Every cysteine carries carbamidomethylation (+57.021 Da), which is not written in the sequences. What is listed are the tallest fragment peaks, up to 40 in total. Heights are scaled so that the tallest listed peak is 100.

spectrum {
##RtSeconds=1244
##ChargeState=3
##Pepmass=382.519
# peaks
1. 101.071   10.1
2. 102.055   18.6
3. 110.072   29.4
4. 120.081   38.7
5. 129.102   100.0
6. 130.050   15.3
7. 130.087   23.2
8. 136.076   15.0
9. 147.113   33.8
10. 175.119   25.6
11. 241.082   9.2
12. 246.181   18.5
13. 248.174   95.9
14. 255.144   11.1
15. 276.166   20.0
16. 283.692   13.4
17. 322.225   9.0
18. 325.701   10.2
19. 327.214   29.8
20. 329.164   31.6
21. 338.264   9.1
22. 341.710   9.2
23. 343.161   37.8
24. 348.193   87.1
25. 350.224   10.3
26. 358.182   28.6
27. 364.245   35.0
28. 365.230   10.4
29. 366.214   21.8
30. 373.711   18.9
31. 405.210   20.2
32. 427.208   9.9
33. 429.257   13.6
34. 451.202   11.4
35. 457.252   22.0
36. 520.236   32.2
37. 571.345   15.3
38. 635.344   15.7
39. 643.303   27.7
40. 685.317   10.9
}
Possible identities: not identified

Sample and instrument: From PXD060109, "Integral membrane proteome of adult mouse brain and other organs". This sample is of Mus musculus origin. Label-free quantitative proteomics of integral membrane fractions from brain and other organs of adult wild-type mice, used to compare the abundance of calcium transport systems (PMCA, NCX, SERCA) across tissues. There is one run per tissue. Sample details: genotype: wild type; material: heart; extract: integral membrane fraction (carbonate-extracted); time: adult. The proteins underwent trypsin digestion.